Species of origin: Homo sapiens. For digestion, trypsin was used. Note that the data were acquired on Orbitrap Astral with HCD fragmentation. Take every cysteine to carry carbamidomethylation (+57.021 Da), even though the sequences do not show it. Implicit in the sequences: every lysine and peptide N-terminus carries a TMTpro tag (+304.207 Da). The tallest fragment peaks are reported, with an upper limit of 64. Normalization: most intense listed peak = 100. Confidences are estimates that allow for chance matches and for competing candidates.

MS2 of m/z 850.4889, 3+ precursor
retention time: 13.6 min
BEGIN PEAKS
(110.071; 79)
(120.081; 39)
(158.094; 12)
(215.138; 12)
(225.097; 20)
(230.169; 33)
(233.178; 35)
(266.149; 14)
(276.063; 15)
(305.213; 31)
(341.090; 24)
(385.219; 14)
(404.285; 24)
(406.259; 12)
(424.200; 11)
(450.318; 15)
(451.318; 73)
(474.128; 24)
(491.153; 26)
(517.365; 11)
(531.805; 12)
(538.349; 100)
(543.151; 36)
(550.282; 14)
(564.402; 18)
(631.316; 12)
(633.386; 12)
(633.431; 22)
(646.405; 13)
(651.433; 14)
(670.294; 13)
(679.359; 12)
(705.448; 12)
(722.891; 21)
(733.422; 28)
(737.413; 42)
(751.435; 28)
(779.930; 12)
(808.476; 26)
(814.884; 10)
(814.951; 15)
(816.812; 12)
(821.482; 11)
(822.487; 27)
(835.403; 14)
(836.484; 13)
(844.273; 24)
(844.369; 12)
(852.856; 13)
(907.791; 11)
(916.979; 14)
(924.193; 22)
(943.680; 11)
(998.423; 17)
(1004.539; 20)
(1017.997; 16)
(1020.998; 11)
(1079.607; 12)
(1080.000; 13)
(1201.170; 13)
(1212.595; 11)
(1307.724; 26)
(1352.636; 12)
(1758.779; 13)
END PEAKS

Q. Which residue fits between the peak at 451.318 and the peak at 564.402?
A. Gap: 113.084 | Match: leucine or isoleucine (L/I) | Residue mass: 113.084

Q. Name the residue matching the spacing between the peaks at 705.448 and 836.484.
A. Difference 131.036, in line with methionine (M) (residue mass 131.040).

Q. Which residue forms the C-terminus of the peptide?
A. That is lysine (K).

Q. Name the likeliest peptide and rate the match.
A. VISTMSVGIDHLALDEIK
How sure: very high
Competing matches: n/a

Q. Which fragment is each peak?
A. 451.318 = y1, 564.402 = y2, 808.476 = y4, 404.285 = b1, 517.365 = b2, 705.448 = b4, 836.484 = b5, 1079.607 = b8, 1307.724 = b10, 722.891 = b11^2, 814.951 = b13^2, 110.071 = Imm-H, 305.213 = whole tag

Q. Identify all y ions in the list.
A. y1, y2 and y4.

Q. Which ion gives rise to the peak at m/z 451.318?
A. m/z 451.318 is labelled y1, which refers to the last residue (K), charge 1+.